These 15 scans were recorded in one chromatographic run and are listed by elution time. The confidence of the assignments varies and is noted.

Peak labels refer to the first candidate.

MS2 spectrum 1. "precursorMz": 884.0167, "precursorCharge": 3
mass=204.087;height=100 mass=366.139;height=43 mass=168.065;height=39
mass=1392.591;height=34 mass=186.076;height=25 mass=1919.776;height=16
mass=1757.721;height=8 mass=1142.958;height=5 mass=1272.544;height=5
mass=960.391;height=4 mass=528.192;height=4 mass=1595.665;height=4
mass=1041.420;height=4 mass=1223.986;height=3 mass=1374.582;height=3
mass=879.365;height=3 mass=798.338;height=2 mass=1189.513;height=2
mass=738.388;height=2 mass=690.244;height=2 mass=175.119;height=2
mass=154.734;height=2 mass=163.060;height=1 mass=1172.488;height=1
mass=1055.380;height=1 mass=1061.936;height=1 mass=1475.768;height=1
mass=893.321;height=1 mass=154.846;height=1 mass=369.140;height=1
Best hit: unidentified

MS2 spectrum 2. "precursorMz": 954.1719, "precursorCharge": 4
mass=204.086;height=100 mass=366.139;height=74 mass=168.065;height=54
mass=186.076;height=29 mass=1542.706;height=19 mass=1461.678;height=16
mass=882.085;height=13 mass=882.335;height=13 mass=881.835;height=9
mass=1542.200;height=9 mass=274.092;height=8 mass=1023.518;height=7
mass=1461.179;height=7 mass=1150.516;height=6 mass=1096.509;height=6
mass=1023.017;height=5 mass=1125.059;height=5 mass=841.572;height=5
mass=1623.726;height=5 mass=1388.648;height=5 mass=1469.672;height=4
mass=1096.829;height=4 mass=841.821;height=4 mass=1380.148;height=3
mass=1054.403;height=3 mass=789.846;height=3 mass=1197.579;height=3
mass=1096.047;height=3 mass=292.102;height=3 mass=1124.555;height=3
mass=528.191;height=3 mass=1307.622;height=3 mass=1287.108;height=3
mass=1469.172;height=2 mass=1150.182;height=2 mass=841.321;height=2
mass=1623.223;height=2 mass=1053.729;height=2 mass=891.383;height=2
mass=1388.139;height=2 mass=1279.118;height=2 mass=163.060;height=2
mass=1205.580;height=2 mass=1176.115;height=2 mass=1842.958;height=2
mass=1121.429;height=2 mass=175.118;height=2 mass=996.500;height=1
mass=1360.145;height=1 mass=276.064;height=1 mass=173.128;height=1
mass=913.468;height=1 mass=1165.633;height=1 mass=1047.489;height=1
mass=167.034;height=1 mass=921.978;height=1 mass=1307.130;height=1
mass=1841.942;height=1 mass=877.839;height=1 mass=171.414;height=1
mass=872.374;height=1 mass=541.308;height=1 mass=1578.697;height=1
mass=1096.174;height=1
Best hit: no confident match

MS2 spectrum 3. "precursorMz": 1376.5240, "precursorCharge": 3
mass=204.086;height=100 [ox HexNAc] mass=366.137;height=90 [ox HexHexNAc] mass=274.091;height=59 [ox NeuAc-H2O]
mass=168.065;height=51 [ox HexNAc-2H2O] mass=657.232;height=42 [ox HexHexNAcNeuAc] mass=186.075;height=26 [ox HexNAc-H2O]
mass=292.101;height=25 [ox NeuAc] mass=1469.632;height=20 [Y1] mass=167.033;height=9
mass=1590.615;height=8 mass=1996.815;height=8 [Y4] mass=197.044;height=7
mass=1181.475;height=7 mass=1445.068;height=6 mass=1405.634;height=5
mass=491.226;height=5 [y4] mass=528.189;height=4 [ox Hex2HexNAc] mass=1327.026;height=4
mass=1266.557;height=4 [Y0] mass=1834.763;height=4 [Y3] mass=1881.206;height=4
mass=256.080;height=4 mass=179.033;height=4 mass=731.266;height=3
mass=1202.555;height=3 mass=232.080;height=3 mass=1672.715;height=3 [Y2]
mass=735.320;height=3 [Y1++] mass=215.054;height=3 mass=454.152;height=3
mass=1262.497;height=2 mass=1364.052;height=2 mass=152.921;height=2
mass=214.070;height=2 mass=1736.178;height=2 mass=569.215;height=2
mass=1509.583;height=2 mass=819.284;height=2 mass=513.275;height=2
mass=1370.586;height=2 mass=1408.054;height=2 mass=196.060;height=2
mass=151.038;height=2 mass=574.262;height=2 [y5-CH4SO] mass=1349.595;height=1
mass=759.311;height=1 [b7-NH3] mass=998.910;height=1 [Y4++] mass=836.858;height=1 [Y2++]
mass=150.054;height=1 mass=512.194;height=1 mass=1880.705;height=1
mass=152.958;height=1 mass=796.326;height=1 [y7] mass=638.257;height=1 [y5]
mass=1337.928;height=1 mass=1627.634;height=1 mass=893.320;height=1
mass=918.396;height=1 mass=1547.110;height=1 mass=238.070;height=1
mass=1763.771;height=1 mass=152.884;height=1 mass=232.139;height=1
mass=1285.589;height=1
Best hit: LGNWSAM(+15.99)PSC(+57.02)K carrying about 2861 Da of N-glycan of unsettled composition
Est. probability: 0.90
Could also be: none in contention

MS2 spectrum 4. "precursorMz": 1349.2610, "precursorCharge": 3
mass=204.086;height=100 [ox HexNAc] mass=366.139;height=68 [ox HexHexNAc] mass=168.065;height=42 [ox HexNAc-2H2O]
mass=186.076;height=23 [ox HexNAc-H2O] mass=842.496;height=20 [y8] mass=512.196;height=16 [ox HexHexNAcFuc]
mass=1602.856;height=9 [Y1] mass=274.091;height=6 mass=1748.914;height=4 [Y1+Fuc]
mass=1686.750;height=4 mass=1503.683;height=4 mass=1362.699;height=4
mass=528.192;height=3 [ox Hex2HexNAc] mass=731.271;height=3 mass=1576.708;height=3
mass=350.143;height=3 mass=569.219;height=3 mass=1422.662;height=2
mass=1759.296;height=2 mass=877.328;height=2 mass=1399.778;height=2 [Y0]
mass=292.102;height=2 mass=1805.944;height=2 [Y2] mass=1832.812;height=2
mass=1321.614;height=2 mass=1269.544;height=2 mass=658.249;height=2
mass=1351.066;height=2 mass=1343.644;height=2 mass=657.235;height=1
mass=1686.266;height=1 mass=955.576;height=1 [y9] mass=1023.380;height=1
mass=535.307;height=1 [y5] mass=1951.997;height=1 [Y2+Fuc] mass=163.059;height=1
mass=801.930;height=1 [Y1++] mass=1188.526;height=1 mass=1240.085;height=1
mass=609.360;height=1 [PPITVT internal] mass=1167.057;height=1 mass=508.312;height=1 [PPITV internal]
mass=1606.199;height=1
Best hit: ASNATLPPITVTSK plus an N-glycan near 2645 Da; its composition is open, taking the precursor as the M+1 isotope peak
Est. probability: 0.90
Could also be: none in contention

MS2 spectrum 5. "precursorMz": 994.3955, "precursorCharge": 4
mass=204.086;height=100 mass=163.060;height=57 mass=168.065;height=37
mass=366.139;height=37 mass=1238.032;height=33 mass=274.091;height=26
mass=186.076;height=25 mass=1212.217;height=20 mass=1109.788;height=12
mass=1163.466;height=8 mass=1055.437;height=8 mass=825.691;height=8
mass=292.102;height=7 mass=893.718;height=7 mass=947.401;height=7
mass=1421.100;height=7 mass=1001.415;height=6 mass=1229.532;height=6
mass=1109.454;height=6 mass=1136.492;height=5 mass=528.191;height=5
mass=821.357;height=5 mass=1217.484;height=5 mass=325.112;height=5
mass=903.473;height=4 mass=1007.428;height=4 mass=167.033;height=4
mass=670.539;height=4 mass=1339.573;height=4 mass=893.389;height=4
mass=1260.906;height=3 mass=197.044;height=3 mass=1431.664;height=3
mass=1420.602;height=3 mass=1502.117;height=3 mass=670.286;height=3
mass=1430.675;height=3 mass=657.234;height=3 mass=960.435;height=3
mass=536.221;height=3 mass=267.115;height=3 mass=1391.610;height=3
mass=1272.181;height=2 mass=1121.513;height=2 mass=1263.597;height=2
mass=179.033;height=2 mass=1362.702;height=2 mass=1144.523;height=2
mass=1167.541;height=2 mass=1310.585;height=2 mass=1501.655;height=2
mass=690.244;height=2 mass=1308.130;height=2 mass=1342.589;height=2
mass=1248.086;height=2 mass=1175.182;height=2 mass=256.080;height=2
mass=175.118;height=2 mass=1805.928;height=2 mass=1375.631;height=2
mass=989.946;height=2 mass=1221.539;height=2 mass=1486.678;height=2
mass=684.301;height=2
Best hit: no confident match

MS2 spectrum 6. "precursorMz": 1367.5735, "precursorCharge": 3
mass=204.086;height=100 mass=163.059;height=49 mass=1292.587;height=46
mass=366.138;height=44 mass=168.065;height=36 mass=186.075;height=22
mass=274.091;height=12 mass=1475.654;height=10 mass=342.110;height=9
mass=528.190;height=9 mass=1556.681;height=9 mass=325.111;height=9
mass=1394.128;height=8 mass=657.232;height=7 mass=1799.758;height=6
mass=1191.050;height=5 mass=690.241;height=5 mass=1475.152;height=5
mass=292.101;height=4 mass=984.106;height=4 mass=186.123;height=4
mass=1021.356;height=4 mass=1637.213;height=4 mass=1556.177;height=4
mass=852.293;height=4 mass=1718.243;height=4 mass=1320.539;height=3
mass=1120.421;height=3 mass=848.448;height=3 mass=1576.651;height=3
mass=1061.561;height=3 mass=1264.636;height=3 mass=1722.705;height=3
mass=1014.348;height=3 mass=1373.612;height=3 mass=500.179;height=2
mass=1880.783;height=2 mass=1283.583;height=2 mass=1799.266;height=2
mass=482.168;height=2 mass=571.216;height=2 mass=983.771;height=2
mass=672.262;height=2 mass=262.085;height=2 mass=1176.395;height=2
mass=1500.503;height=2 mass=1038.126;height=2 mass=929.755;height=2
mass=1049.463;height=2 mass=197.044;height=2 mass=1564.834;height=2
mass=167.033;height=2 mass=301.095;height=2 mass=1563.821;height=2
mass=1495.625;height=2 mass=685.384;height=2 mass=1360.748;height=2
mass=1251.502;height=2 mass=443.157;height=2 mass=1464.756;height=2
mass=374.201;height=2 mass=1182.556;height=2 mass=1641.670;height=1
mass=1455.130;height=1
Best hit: no peptide assigned

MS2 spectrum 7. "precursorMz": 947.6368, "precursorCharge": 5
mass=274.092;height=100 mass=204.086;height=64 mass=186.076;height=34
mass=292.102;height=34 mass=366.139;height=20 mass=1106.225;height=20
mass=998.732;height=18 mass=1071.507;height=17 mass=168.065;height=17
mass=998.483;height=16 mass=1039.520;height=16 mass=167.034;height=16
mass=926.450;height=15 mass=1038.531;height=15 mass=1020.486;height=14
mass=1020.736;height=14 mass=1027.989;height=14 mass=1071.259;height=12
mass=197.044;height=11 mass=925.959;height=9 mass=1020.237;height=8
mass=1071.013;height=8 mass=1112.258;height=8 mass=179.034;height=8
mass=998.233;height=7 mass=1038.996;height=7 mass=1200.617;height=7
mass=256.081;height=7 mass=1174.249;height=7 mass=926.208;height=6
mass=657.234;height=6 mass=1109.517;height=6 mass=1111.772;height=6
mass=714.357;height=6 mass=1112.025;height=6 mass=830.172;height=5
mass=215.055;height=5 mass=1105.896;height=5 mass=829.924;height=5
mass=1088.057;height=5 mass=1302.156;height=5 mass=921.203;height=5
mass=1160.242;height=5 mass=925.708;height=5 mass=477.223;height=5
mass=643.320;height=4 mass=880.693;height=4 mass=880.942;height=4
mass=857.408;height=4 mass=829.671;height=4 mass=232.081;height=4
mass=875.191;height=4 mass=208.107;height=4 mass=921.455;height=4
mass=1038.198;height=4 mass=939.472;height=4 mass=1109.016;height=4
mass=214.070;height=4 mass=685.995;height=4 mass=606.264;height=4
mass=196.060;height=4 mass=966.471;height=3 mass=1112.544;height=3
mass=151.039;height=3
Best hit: unknown

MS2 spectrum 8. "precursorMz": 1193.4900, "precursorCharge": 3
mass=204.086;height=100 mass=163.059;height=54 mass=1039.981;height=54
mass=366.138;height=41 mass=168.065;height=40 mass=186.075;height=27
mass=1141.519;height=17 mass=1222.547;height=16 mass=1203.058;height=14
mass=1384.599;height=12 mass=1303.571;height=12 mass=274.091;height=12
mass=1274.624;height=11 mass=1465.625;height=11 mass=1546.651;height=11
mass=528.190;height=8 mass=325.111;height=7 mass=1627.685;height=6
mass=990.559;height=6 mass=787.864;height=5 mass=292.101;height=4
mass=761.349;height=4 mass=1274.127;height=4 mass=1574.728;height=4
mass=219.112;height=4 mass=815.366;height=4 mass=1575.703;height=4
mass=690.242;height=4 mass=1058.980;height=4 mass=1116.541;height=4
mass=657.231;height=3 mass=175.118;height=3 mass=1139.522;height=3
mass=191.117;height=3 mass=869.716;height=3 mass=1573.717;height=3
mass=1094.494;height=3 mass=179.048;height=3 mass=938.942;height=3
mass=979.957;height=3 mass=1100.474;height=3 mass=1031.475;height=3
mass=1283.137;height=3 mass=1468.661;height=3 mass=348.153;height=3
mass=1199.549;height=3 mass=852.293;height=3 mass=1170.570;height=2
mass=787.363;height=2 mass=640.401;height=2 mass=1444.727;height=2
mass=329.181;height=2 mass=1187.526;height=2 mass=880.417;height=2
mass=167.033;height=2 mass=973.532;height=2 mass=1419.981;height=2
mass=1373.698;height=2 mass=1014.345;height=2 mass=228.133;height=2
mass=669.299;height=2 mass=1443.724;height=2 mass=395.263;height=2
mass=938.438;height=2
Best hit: none found

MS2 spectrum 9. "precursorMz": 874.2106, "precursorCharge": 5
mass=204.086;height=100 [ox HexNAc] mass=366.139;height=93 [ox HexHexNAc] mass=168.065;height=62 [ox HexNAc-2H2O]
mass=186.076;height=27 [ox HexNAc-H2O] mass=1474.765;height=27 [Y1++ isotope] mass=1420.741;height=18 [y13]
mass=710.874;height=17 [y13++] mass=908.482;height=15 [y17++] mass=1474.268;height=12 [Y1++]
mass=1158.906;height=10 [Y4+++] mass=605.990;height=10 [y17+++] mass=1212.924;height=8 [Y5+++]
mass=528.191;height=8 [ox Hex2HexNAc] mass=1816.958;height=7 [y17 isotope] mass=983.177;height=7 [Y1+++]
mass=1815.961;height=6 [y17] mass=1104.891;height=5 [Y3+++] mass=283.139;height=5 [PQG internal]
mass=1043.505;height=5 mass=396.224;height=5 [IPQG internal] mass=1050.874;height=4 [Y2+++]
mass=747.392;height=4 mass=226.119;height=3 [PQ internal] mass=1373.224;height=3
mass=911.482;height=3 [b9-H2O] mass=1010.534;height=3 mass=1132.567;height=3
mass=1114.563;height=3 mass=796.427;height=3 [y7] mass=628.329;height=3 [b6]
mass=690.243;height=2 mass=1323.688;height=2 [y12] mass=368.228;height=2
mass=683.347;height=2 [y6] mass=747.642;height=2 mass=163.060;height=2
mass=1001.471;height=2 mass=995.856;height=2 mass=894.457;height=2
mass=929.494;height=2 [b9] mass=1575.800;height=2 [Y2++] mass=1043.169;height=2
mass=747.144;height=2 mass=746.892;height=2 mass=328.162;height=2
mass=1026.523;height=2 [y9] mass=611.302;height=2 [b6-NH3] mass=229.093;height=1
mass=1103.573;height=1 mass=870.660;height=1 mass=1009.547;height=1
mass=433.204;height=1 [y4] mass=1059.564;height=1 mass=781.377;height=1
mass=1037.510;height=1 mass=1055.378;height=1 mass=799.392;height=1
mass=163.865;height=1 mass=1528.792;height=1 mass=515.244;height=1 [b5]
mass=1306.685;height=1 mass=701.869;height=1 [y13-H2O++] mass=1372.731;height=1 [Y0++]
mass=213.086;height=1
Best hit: IADTN(+1622.58)ITSIPQGLPPSLTELHLDGNK
Est. probability: 0.90
Could also be: none in contention
Matched intensity: 89%

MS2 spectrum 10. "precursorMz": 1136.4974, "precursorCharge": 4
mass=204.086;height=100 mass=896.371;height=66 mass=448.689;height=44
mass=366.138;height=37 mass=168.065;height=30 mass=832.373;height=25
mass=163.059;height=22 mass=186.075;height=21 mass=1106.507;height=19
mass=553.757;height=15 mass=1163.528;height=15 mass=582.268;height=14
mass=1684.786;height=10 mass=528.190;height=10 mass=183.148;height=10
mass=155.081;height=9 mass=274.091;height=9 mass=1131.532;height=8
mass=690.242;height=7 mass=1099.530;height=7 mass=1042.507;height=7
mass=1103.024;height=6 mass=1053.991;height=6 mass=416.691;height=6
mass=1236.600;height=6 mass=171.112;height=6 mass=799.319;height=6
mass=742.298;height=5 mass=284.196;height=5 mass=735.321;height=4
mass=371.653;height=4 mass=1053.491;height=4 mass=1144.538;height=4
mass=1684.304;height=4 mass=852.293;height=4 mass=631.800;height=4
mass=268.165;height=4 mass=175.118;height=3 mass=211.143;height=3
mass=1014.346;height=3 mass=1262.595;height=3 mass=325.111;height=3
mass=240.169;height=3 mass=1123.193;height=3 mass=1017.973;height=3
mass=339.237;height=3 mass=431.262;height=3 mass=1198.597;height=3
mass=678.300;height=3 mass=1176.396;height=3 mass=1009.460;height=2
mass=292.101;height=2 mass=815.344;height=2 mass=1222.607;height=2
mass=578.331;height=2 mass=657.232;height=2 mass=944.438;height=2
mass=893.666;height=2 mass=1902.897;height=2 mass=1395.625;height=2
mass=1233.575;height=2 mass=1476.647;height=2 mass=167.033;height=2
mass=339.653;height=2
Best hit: no peptide assigned

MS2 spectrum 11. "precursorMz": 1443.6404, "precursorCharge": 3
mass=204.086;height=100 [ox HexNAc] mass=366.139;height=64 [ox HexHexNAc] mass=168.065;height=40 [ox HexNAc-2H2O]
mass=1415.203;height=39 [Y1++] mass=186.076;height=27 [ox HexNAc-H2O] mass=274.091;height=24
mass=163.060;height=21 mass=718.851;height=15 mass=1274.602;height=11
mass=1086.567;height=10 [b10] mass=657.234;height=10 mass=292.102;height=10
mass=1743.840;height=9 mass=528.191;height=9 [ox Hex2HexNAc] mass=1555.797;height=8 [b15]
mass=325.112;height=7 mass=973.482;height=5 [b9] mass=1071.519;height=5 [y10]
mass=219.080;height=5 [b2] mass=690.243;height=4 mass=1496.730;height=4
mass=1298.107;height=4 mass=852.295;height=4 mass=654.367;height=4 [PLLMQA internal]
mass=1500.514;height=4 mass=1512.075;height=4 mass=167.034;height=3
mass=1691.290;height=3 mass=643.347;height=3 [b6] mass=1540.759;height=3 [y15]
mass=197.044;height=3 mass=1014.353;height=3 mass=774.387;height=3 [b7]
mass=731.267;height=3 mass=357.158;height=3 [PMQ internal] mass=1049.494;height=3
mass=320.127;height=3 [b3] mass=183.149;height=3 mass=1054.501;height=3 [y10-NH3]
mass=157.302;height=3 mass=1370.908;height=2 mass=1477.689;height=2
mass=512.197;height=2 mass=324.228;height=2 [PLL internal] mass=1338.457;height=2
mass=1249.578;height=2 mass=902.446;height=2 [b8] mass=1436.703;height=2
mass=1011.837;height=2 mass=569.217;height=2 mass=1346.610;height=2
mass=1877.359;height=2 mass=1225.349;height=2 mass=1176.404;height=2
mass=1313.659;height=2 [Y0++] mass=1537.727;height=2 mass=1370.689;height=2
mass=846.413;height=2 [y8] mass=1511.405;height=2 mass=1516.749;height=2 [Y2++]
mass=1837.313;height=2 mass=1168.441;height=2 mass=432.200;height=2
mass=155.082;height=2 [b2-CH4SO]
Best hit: M(+15.99)ATPLLMQALPMGALPQGPMQNATK carrying about 1703 Da of N-glycan of unsettled composition
Est. probability: 0.90
Could also be: none in contention

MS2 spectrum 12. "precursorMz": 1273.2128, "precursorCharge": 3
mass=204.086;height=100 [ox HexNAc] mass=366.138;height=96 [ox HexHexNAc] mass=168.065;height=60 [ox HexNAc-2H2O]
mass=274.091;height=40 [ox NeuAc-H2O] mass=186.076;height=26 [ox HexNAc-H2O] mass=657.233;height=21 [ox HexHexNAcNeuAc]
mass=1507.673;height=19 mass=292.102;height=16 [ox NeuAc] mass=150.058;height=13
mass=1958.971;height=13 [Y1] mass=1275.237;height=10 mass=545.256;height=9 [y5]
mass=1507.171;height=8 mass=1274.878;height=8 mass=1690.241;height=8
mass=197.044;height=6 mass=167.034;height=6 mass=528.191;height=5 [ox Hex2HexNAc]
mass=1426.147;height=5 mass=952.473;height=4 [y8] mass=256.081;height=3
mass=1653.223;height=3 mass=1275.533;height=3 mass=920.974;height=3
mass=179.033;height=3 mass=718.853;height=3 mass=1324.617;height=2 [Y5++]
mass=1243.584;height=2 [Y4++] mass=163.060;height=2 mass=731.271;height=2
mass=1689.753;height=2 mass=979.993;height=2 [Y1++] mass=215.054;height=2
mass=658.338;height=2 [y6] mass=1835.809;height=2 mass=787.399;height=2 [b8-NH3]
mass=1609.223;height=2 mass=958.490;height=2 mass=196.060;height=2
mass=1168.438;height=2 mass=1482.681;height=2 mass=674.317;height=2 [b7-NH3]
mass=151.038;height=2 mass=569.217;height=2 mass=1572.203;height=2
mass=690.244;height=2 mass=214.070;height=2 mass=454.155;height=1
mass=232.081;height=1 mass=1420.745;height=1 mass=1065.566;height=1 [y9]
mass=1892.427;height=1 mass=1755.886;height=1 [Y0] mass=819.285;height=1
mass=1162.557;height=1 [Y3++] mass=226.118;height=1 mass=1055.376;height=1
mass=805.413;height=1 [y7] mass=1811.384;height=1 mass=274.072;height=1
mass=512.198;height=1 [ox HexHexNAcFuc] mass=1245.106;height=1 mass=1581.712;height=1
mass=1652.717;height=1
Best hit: YLGN(+2059.73)ATAIFFLPDEGK with an M+2 precursor
Est. probability: 0.90
Could also be: none in contention
Matched intensity: 74%

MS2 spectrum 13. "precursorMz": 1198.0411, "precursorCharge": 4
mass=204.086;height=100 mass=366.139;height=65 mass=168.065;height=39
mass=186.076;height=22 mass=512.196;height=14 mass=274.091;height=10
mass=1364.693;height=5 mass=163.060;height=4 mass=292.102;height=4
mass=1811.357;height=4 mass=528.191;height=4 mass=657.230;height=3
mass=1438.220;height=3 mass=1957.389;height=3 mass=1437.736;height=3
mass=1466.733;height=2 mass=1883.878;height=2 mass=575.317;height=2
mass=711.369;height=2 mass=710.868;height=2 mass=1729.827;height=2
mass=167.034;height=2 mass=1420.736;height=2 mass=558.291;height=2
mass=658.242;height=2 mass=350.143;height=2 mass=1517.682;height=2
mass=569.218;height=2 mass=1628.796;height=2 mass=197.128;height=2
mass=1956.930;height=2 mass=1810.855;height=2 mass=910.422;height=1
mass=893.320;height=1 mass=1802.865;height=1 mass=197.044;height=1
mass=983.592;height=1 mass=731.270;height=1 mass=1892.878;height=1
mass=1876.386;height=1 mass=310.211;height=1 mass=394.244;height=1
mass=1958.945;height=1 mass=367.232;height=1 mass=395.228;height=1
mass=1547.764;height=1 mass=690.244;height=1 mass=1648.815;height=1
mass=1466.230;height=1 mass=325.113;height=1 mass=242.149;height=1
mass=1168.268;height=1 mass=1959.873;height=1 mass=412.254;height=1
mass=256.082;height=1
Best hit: not identified

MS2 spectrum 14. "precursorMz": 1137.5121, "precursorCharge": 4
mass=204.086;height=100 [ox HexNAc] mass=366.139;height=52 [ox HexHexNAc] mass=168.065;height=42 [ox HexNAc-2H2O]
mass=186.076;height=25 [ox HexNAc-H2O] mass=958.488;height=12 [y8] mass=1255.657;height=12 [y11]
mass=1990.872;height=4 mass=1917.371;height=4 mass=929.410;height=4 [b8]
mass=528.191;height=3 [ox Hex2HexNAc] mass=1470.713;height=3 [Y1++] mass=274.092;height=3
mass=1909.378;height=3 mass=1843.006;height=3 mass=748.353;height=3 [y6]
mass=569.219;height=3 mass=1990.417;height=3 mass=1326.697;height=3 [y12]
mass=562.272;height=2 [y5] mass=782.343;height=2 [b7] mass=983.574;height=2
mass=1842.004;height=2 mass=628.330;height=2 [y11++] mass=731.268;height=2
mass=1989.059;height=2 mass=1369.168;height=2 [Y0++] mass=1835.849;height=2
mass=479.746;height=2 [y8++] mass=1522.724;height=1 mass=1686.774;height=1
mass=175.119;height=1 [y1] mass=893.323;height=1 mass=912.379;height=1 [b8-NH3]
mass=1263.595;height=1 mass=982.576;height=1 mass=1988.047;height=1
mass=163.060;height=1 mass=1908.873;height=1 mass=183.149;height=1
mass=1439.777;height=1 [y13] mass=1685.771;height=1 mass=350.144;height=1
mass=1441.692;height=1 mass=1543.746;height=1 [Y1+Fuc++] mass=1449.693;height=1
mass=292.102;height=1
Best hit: NPNNDQVFPNGTLAPSIPIWGGSWR, glycosylated (about 1810 Da of glycan, composition uncertain)
Est. probability: 0.90
Could also be: none in contention

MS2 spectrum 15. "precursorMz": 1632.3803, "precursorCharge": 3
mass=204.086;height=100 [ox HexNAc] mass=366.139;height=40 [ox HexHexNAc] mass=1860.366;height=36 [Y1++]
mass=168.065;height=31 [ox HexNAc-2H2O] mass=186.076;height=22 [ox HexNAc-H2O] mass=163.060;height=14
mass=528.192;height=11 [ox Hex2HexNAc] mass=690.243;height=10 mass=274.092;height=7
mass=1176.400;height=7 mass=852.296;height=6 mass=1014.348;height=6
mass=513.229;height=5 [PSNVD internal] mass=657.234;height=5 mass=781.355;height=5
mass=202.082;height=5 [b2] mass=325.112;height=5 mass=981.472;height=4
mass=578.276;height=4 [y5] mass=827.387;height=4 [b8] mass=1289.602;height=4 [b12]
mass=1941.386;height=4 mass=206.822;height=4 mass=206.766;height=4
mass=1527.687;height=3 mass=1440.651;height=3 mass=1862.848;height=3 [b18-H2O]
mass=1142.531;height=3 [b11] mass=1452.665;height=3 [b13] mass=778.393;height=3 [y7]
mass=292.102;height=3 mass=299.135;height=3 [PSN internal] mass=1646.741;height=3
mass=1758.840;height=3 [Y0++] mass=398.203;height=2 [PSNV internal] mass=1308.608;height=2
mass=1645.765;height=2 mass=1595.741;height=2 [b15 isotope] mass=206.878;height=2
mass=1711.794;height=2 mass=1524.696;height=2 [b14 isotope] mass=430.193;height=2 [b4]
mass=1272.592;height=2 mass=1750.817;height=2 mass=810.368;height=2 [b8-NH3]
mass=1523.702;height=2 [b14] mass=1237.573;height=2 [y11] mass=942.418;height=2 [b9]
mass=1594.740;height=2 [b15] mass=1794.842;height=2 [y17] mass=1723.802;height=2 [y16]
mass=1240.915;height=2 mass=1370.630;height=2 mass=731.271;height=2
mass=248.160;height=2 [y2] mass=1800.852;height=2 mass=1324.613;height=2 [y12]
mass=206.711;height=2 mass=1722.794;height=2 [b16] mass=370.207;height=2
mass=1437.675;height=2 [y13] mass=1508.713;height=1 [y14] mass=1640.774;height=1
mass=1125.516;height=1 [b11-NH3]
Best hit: SNLDPSNVDSLFYAAQASQALSGC(+57.02)EISISNETK, glycosylated (about 1378 Da of glycan, composition uncertain)
Est. probability: 0.90
Could also be: none in contention

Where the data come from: Proteins digested either in solution (ISD) or by protein aggregation capture (PAC); optional plasma pretreatments coded SMSC and RPR; LC-MS/MS proteomics. Proteolytic enzyme: trypsin. Fragmentation by HCD.